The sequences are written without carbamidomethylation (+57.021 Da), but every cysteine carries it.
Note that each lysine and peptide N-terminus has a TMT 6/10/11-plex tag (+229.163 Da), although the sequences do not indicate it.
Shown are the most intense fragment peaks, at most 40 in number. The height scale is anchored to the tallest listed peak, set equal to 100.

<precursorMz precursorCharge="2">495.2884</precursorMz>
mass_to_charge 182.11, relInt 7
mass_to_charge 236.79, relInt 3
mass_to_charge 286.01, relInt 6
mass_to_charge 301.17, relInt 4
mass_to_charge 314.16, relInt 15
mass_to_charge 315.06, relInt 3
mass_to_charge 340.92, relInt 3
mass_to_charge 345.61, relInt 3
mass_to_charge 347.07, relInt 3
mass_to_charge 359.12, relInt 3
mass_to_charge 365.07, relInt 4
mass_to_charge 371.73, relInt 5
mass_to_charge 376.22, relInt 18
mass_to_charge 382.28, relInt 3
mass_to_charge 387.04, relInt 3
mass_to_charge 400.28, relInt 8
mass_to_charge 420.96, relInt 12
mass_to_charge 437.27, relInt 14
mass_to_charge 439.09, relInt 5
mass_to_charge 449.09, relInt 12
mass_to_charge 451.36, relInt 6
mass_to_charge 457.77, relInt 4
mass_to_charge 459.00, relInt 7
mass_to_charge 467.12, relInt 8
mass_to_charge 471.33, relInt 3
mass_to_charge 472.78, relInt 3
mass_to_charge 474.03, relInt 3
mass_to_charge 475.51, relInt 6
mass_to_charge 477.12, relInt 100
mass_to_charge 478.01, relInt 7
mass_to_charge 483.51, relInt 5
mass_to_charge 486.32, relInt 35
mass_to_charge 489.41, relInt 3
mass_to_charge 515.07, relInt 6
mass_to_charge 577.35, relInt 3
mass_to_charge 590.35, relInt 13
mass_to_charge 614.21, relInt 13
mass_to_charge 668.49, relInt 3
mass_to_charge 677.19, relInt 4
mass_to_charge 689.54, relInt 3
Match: AVLTLDE
Confidence: more likely than not
Identified fragments: b(1) (301.17) | y(3) (376.22) | b(2)-H2O (382.28) | b(2) (400.28) | y(4) (477.12) | y(4) isotope (478.01) | parent-H2O²⁺ (486.32) | y(5) (590.35) | b(4) (614.21)

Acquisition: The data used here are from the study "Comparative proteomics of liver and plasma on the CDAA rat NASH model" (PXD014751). The specimen is from Rattus norvegicus. Conditions of this sample: strain: Han Wistar (RjHan:WI); time: 12 weeks on diet; diet: CDAA and CSAA animals mixed in one TMT plex. Digestion was done with trypsin. Acquired on Orbitrap Fusion Lumos with CID. The fragment scans are low resolution (about ±0.5 m/z).